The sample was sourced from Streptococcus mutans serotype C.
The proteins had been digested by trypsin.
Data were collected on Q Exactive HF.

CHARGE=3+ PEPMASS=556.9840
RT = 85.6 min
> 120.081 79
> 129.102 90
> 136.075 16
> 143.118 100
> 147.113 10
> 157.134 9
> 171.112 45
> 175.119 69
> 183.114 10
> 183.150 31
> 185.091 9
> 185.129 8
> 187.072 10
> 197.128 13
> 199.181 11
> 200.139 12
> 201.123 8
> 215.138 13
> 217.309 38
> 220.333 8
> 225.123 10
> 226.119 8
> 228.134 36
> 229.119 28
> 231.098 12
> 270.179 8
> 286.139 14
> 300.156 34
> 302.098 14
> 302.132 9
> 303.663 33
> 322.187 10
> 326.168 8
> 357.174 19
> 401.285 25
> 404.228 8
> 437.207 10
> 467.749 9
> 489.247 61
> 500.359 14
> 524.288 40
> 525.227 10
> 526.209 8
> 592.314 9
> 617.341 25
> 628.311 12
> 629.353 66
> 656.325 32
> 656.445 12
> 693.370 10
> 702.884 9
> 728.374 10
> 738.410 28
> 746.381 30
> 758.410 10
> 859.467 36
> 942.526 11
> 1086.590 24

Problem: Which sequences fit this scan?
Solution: LGIDAINLLEKPMNK (confident)

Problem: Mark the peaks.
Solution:
mz,ion
147.113,y1 +K
489.247,y4 +PMN
617.341,y5 +K
746.381,y6 +E
859.467,y7 +L
1086.590,y9 +NL
693.370,y12^2 +DAI
171.112,b2 +LG
129.102,y1-H2O
728.374,y6-H2O
143.118,a2
286.139,internal-GID
300.156,internal-IDA
Looks chimeric with: QLDEGIAGDNVGVLLR, charge 3, m/z 556.97; its peaks: y1 175.119, b3 357.174, y3 401.285, b6 656.325, y6 656.445, y9 942.526